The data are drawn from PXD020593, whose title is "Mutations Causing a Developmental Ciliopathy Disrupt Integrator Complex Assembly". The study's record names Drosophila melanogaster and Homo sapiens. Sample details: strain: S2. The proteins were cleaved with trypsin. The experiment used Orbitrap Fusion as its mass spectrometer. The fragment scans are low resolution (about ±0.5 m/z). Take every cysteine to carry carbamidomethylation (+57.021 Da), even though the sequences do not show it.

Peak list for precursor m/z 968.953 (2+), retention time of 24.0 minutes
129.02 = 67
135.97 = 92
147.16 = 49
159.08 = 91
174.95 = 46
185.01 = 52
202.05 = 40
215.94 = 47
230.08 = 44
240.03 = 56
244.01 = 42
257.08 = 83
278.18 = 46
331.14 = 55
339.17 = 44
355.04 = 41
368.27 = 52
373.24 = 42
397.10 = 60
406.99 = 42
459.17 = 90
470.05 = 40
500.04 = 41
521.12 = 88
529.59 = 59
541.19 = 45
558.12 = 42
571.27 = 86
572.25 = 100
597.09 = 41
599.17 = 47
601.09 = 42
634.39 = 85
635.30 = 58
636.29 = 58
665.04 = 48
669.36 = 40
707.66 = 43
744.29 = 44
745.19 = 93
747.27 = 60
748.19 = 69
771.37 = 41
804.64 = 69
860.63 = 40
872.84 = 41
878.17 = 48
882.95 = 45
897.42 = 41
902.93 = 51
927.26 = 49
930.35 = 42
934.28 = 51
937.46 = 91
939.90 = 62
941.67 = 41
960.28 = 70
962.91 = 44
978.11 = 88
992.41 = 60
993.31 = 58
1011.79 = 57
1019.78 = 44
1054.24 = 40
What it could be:
1. TTQQVEEENMLINEMK: 99%
PTMs: none
Elemental formula: C79H133N21O31S2
Theoretical neutral mass: 1935.8918 Da
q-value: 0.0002
Organism: Drosophila melanogaster
Observed mass: 1935.891 Da
Order taken from the database: T1-Q3, N9-M10
Fragment matches: y1 at 147.16, y2 at 278.18, y3 at 406.99, y4 at 521.12, y5 at 634.39, y6 at 747.27, y8 at 992.41, b3 at 331.14, b4 at 459.17, b5 at 558.12, y1-H2O at 129.02, b2-H2O at 185.01, a2 at 174.95, prec-H2O^2 at 960.28